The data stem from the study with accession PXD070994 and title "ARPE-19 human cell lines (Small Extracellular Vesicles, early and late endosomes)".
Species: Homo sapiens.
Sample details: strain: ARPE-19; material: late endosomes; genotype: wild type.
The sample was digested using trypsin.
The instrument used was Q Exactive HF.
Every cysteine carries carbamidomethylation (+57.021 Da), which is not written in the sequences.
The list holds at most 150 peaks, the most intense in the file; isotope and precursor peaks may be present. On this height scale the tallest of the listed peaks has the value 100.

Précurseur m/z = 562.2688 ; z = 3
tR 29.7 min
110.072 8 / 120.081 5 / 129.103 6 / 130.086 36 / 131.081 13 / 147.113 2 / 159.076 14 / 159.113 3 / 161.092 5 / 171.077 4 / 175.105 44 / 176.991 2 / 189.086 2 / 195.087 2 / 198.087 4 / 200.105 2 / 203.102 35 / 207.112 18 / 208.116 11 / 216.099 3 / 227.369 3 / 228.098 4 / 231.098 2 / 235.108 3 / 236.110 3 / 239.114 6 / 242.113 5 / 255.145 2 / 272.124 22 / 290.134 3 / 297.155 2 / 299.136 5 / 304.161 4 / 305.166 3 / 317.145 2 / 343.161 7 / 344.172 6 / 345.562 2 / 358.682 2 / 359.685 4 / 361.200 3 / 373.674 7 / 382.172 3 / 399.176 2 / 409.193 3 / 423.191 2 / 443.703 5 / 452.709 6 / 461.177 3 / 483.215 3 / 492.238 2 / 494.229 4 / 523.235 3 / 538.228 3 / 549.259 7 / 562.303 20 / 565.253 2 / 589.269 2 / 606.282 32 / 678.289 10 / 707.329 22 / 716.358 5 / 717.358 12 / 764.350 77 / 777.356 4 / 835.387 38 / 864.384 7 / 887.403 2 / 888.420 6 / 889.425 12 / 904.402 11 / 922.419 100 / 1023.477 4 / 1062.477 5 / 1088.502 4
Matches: {"THPSDLGLSVNCQEK": "90%"}
Chemical formula: C69H113N21O26S
Calculated monoisotopic mass: 1683.7886 Da
Precursor error: -2.4 ppm
Matched intensity: 11%
Backbone bonds with an ion: 6 of 14
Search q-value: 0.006
From protein: SLIT and NTRK-like protein 4 (SLITRK4, Q8IW52)
Location: 350-364
Organism: Homo sapiens
Order not fixed by the main ion series: T1-H2, P3-D5, L6-L8, N11-E14
Ions assigned: 130.086 y1-17; 678.289 y5; 110.072 immonium H; 864.384 y7; 239.114 b2; 129.103 y1-18; 777.356 y6; 538.228 b5; 147.113 y1